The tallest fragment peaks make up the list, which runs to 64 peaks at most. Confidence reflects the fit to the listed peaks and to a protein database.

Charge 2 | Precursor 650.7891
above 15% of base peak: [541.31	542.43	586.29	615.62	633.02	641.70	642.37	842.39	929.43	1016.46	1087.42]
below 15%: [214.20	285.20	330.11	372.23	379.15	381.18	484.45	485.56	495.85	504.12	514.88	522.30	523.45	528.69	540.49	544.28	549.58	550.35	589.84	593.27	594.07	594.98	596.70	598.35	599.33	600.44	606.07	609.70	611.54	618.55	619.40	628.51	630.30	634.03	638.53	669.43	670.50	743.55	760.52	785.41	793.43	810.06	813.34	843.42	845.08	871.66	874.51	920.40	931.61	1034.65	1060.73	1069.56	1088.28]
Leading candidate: (+57.02)-GVASSGMIC(+57.02)SM(+15.99)K (prob. 75%)
Observed mass: 1299.564 Da
Peak identities:
* 641.70 = prec-H2O^2+
* 1087.42 = y10
* 541.31 = y4
* 1016.46 = y9
* 842.39 = y7
* 929.43 = y8
* 285.20 = b3
* 544.28 = y10^2+
* 785.41 = y6
* 214.20 = b2
* 1088.28 = y10 13C
* 760.52 = b8
* 920.40 = b9
* 381.18 = y3
* 1069.56 = y10-H2O
* 843.42 = y7 13C
* 372.23 = b4

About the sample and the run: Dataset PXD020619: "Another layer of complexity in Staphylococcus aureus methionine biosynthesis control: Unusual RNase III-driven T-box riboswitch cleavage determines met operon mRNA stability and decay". Species sampled: Staphylococcus aureus subsp. aureus str. Newman. The protease here was trypsin. Fragmentation by CID. Fragment m/z values are accurate only to about 0.5.